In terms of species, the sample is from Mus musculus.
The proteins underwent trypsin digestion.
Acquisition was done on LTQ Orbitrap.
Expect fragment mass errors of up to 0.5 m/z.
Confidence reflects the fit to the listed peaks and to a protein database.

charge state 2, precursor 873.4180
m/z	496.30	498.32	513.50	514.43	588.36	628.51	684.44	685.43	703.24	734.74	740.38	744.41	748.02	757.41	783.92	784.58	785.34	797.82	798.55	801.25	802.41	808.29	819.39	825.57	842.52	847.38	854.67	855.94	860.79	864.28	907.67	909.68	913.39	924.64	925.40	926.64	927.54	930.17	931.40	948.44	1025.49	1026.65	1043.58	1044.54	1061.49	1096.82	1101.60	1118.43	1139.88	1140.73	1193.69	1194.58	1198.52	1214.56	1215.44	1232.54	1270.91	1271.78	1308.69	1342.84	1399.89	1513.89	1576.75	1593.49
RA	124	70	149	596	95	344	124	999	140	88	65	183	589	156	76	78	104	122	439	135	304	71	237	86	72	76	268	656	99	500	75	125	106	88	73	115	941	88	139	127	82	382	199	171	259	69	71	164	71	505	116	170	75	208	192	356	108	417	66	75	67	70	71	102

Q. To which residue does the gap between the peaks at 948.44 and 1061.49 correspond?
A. Observed 113.05, residue mass 113.08, matched to leucine or isoleucine (L/I).

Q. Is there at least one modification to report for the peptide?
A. Yes, modified as follows: a heavy SILAC label on K16.

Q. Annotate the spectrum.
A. y(6) 685.43, y(8) 927.54, y(4) 514.43, y(10) 1140.73, parent-H2O²⁺ 864.28, y(7) 798.55, y(11) 1271.78, y(9) 1026.65, b(12) 1232.54, y(5) 628.51, b(8)-NH3 802.41, b(10) 1061.49, b(8) 819.39, b(12)-H2O 1214.56, b(10)-H2O 1043.58, b(12)-H2O M+1 1215.44, b(11) 1118.43, y(14)²⁺ 757.41, b(7)-NH3 703.24, b(9)-NH3 931.40, b(9) 948.44, y(4)-H2O 496.30, b(6)-H2O 588.36, y(12) 1342.84, y(15)²⁺ 808.29, b(15)-NH3 1576.75, b(11)-NH3 1101.60, y(14) 1513.89, y(13) 1399.89

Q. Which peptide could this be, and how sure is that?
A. MTNGAMNVEIGNPTYK[+6.0201]
Confidence: very high
Close rivals: none in contention

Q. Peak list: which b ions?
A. b8, b9, b10, b11 and b12.